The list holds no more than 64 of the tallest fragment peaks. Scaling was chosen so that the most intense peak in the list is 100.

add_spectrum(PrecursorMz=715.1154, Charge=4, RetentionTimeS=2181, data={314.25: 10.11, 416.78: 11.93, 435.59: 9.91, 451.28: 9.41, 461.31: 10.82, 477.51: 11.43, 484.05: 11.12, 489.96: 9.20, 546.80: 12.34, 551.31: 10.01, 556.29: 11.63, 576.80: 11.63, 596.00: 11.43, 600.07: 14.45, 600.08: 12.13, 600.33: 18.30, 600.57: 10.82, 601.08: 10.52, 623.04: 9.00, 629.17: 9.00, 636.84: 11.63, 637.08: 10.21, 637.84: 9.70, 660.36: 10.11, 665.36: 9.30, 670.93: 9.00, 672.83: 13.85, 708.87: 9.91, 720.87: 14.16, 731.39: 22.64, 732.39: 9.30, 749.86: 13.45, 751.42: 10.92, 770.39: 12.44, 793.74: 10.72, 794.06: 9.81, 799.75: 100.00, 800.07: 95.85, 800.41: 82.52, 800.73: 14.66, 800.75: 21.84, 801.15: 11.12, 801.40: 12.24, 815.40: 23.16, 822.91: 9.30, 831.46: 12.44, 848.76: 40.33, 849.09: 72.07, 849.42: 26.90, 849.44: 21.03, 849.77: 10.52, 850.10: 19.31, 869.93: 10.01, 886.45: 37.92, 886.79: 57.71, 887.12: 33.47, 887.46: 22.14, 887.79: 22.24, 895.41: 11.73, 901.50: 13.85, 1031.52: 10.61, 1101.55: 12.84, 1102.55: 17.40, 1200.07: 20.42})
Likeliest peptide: SILFPNGVKIC[Carbamidomethyl]PDESVAEAVANHVKY (very strong)
Modified residues: carbamidomethylation on C11; Formula: C128H201N33O39S; Calculated monoisotopic mass: 2856.4480 Da; Matched intensity: 26%; Backbone bonds with an ion: 8 of 25; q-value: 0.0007; From protein: Interphotoreceptor matrix proteoglycan 2 (IMPG2, Q9BZV3); Protein's organism: Homo sapiens; Residues the ladder does not order: S1-I2, P5-D13, E14-V16, A17-E18, A19-V20, N22-Y26
Peak labels: 660.36 is y5, 731.39 is y6, 901.50 is y8, 1101.55 is y10, 708.87 is y13^2, 799.75 is y22^3, 849.09 is y23^3, 886.79 is y24^3, 314.25 is b3, 461.31 is b4, 732.39 is y6+i

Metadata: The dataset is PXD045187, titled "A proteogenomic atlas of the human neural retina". The sample is from Homo sapiens. Proteogenomic atlas of the healthy human neural retina, combining long-read RNA sequencing, whole-genome sequencing and shotgun proteomics to find novel transcript and protein isoforms. Neural retina from three donors without visual impairment was digested with several proteases to maximise coverage and searched against a custom database of predicted novel open reading frames. Sample details: material: neural retina; clinical group: healthy (no visual impairment). Enzyme: chymotrypsin. The mass spectrometer was timsTOF Pro 2. Fragment m/z values are accurate only to about 0.5.